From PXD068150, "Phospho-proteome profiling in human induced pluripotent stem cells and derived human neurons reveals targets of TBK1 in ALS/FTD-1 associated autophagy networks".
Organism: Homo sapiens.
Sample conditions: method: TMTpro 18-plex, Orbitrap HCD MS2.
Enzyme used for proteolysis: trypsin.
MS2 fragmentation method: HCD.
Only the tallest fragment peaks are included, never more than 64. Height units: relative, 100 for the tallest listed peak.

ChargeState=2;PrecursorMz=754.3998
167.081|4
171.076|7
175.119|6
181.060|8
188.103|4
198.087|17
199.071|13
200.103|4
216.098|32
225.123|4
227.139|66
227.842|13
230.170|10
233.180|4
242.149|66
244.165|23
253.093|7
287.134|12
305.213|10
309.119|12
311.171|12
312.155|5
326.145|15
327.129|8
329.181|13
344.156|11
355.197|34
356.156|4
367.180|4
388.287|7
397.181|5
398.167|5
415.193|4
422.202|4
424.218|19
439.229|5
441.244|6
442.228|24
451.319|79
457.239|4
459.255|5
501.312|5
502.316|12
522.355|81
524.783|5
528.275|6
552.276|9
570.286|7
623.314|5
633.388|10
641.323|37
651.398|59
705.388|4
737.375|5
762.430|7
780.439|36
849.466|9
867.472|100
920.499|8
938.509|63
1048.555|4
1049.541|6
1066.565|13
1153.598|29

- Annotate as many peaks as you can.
  188.103 int. QS-CO, 198.087 int. QS-H2O, 200.103 int. QA, 216.098 int. QS, 227.139 b2, 242.149 int. LQ, 287.134 int. SQA, 305.213 cleaved tag, 311.171 int. LQS-H2O, 326.145 int. QSQ-H2O, 329.181 int. LQS, 344.156 int. QSQ, 355.197 b3, 415.193 int. QSQA, 424.218 b4-H2O, 442.228 b4, 451.319 y1, 457.239 int. LQSQ, 522.355 y2, 524.783 y7-H2O(2+), 552.276 b5-H2O, 570.286 b5, 623.314 b6-H2O, 633.388 y3-H2O, 641.323 b6, 651.398 y3, 762.430 y4-H2O, 780.439 y4, 849.466 y5-H2O, 867.472 y5, 920.499 y6-H2O, 938.509 y6, 1048.555 y7-H2O, 1049.541 y7-NH3, 1066.565 y7, 1153.598 y8

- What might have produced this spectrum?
  #1 (+42.01)-ALQSQASEEAK(+304.21) (99%)

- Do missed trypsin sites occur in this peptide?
  No, none.

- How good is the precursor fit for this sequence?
  The theoretical value, m/z 754.3998, yields a relative error of 0.0 ppm.

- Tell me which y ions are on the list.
  y1, y2, y3, y4, y5, y6, y7 and y8.

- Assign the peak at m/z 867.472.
  The ion at m/z 867.472 is y5, corresponding to the last 5 residues (SEEAK), charge 1+.